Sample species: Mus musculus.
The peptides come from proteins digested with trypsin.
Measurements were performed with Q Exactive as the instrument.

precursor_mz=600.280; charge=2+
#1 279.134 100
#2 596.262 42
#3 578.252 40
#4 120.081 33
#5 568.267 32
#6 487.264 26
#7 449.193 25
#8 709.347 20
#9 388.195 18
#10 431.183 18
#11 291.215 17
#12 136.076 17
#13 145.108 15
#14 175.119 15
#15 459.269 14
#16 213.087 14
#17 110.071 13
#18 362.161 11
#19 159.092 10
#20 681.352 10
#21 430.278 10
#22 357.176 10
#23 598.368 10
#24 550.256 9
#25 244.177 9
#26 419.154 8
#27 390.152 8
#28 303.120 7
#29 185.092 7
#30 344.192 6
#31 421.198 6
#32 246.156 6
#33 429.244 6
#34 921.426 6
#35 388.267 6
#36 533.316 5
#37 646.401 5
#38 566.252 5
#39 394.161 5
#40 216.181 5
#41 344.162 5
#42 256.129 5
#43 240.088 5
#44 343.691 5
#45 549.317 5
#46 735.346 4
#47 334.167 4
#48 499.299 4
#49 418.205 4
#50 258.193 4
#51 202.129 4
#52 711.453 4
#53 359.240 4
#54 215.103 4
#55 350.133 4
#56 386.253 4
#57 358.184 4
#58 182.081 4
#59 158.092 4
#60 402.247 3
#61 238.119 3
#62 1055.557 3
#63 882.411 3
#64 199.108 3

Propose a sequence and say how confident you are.
1) [+144.1021]-GC[+57.0215]SFLPDPY (0.99)

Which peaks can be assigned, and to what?
182.081	y1
279.134	y2
394.161	y3
202.129	b1
362.161	b2
449.193	b3
596.262	b4
709.347	b5
921.426	b7
431.183	b3-H2O
578.252	b4-H2O
334.167	a2
421.198	a3
568.267	a4
681.352	a5
185.092	int PD-CO
213.087	int PD
120.081	immonium F
136.076	immonium Y
145.108	tag ion

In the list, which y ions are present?
y1, y2 and y3.

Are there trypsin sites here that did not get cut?
None.

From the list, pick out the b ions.
b1, b2, b3, b4, b5 and b7.

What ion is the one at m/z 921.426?
At m/z 921.426: b7, corresponding to the first 7 residues (GCSFLPD), charge 1+.